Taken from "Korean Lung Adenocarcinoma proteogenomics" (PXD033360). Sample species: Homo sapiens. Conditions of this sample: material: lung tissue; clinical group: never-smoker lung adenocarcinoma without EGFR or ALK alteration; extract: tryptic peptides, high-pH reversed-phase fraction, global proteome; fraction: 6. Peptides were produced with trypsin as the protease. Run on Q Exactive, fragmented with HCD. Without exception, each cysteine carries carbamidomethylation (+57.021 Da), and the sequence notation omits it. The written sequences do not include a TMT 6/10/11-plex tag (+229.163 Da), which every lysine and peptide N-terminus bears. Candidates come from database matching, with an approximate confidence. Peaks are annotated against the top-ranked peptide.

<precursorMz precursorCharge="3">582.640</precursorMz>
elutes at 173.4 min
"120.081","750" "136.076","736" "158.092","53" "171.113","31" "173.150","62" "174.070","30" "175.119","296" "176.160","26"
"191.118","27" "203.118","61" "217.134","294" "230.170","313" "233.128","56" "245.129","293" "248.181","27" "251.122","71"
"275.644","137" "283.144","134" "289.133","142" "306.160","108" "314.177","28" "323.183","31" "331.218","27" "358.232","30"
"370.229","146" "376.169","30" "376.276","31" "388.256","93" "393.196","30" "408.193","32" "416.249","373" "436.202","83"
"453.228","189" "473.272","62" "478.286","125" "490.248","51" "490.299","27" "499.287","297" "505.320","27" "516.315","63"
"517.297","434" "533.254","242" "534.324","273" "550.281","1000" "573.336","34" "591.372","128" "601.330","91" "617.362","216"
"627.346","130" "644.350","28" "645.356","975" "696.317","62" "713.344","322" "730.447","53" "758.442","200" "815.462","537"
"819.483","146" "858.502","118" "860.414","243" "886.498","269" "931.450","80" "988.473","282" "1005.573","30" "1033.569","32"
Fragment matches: {"y1": 175.119, "y2": 306.160, "y3": 453.228, "y4": 550.281, "y4++": 275.644, "y5": 713.344, "y6": 860.414, "y7": 931.450, "y8": 988.473, "b1": 416.249, "b2": 517.297, "b3": 645.356, "b4": 758.442, "b5": 815.462, "b6": 886.498, "b7": 1033.569, "y1-NH3": 158.092, "y2-NH3": 289.133, "y3-NH3": 436.202, "y4-NH3": 533.254, "y5-NH3": 696.317, "b2-H2O": 499.287, "b3-H2O": 627.346, "a1": 388.256, "a3": 617.362, "a4": 730.447, "a6": 858.502, "a7": 1005.573, "internal LG": 171.113, "internal PF-CO": 217.134, "internal PF": 245.129, "internal PFM": 376.169, "internal FYP": 408.193, "immonium F": 120.081, "immonium Y": 136.076, "whole tag": 230.170}
Hits:
1. WTQLGAFYPFMR (prob. 0.99)
PTMs: only the fixed ones
Chemical formula: C82[13C]4H121N18[15N]O18S
Matched intensity: 84%
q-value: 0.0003
From protein: Lysosomal alpha-glucosidase (GAA, P10253)
Observed mass: 1744.898 Da
Residues the ladder does not order: none